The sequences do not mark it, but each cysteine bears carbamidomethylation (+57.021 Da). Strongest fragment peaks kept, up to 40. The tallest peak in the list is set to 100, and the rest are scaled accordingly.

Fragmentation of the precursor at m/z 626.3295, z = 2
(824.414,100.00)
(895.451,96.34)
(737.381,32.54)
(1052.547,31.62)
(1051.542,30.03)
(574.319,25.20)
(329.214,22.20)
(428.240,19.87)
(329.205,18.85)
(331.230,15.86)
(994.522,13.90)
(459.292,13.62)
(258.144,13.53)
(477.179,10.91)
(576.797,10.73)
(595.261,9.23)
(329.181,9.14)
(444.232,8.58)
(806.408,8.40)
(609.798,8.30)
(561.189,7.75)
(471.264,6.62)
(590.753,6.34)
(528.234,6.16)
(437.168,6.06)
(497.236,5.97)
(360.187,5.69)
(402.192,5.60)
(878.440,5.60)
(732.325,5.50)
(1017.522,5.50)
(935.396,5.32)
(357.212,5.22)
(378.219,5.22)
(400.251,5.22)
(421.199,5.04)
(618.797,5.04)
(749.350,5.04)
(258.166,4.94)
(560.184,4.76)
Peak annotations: {"331.230": "y3", "459.292": "y5", "574.319": "y6", "737.381": "y7", "824.414": "y8", "895.451": "y9", "994.522": "y10", "1051.542": "y11", "576.797": "y12^2", "258.144": "b3", "357.212": "b4", "360.187": "y7-H2O^2", "806.408": "y8-H2O", "329.181": "TGVA internal", "437.168": "ASYD internal", "1052.547": "y11 isotope"}
Leading candidate: VTGVASYDGAIAK (prob. 99%)
PTMs: none | Molecular formula: C55H90N14O19 | Precursor mass error: -5.0 ppm | Matched intensity: 68% | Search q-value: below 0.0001 | From protein: Uncharacterized conserved protein, contains GH25 family domain (SAMN05444388_10521, A0A1M5NIJ6) | Location: 162-174 | Organism: Flavobacterium johnsoniae | Stretches of unproven order: G9-A10, I11-K13

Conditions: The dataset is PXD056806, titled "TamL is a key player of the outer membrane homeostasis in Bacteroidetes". The sample was sourced from Flavobacterium johnsoniae. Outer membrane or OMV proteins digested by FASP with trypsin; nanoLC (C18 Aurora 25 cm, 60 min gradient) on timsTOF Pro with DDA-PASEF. Conditions of this sample: medium: CYE medium. The sample was digested using trypsin. MS/MS acquired on timsTOF Pro.